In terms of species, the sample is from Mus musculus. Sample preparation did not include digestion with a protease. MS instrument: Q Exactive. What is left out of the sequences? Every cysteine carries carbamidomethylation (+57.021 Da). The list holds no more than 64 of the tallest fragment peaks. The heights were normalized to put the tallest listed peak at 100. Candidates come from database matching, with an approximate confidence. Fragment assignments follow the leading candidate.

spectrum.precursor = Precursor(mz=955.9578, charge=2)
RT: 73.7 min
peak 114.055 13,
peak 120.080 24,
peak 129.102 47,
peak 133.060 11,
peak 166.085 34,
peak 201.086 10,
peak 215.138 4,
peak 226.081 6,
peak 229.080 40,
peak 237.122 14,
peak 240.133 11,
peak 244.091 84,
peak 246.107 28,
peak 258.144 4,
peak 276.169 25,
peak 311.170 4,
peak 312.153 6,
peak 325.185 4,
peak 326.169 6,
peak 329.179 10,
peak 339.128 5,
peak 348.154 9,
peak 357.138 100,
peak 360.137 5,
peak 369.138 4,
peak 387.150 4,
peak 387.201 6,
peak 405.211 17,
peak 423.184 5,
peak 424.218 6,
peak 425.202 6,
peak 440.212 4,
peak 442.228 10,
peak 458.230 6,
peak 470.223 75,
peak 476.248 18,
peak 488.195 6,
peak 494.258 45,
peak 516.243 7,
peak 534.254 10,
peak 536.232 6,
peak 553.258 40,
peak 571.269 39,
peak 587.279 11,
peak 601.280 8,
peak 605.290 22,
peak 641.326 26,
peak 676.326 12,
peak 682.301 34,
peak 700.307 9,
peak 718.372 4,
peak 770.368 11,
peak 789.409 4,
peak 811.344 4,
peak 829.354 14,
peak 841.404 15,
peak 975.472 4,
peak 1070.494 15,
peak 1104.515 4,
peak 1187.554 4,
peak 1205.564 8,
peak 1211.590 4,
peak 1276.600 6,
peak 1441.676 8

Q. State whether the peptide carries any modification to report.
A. Yes, the following: acetylation on the N-terminus.

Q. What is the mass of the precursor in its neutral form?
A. The neutral mass is 1909.901 Da, from (m/z − 1.00728) × 2.

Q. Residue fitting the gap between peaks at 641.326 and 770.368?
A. Difference 129.042, in line with glutamate (E) (residue mass 129.043).

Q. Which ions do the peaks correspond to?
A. y1 at 166.085, y2 at 237.122, y4 at 494.258, y5 at 641.326, y6 at 770.368, y7 at 841.404, y10 at 1211.590, y12 at 1441.676, b1 at 114.055, b2 at 229.080, b3 at 357.138, b4 at 470.223, b5 at 571.269, b6 at 700.307, b7 at 829.354, b9 at 1070.494, y3-H2O at 348.154, y4-H2O at 476.248, b3-H2O at 339.128, b5-H2O at 553.258, b6-H2O at 682.301, b7-H2O at 811.344, a2 at 201.086, a4 at 442.228, int LT at 215.138, int KE-H2O at 240.133, int DQ at 244.091, int KE at 258.144, int FK at 276.169, int KEA-H2O at 311.170, int KEA at 329.179, int TEE at 360.137, int EEQ-H2O at 369.138, int EEQ at 387.150, int EFK-H2O at 387.201, int EFK at 405.211, int TEEQ at 488.195, int EFKE at 534.254, immonium F at 120.080

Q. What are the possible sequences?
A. {"(ac)-ADQLTEEQIAEFKEAF": 0.99}

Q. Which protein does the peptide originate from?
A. Calmodulin-1 (Calm1, P0DP26), residues 2 to 17 (not unique: other genes encoding it, 2).

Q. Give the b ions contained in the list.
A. b1, b2, b3, b4, b5, b6, b7 and b9.

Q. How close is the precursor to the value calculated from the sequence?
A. Against the calculated m/z of 955.9545, the error is +3.4 ppm.